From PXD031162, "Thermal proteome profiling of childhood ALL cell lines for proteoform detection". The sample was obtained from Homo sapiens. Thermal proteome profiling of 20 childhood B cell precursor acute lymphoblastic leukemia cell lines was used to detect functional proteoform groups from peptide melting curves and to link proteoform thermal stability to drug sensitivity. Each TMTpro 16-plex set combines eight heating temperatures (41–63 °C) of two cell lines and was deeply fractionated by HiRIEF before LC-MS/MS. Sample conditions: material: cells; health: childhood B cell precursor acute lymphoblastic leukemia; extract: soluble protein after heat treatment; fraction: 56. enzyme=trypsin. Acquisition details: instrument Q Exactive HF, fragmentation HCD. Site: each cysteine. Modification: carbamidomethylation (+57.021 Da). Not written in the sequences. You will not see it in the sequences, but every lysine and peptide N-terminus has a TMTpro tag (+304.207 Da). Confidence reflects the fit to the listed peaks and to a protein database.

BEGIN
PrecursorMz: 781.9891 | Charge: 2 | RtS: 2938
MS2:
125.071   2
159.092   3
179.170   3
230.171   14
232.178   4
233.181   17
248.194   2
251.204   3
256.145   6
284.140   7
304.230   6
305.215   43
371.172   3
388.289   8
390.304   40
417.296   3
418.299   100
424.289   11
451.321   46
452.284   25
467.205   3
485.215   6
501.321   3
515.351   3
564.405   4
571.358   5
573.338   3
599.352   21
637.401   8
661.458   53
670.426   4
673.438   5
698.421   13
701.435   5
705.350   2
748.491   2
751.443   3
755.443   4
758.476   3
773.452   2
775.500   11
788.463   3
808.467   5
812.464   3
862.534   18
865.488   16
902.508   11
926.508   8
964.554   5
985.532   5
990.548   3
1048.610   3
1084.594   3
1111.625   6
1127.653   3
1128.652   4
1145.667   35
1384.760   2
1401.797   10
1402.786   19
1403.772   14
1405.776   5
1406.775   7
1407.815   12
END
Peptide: LPWSNPLK [very likely]
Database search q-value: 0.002; Taxon: Homo sapiens; Neutral mass: 1561.964 Da; Order not fixed by the main ion series: none
Peak assignments: 451.321 -> y1 | 564.405 -> y2 | 661.458 -> y3 | 775.500 -> y4 | 862.534 -> y5 | 1048.610 -> y6 | 1145.667 -> y7 | 573.338 -> y7++ | 418.299 -> b1 | 515.351 -> b2 | 701.435 -> b3 | 788.463 -> b4 | 902.508 -> b5 | 758.476 -> y4-NH3 | 1127.653 -> y7-H2O | 390.304 -> a1 | 673.438 -> a3 | 256.145 -> internal PW-CO | 284.140 -> internal PW | 371.172 -> internal PWS | 485.215 -> internal PWSN | 159.092 -> imm. W | 305.215 -> intact tag